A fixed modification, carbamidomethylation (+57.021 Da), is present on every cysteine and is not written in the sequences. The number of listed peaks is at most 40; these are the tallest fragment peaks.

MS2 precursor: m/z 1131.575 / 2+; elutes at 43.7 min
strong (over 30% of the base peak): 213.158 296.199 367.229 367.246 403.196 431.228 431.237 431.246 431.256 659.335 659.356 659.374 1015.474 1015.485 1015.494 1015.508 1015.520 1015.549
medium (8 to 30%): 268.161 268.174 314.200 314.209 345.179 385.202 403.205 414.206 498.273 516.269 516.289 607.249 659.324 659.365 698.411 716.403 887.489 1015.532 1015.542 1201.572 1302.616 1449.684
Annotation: b2 (213.16), b3-H2O (296.20), b3 (314.21), b4-H2O (367.23), internal TAMV (403.21), y4-NH3 (414.21), y4 (431.24), b5-H2O (498.27), b5 (516.29), y6 (659.36), b7 (716.40), y10 (1015.52), y12 (1201.57), y13 (1302.62), y14 (1449.68)
Peptide candidates:
- VLTAMVTPFTADGALDLDGAQR (confidence 0.90)
Mods: none
Formula: C98H160N26O33S
Intensity explained: 37%
Protein match: 4-hydroxy-tetrahydrodipicolinate synthase (dapA, A0A927GPN6)
Location: 14-35
Organism: Streptomyces globisporus
Neutral mass: 2261.135 Da
Stretches of unproven order: V1-L2, A4-M5, V6-T7, A11-D12, G13-D16, L17-D18, G19-R22

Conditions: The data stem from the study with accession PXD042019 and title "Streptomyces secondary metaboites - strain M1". The specimen is from Streptomyces globisporus. Experimental condition: strain: M1 (rhizosphere isolate); material: mycelium (intracellular proteins); time: 3 days; extract: tryptic/Lys-C peptides of TCA-precipitated protein. The proteins had been digested by trypsin. What were the spectra measured on? TripleTOF 5600.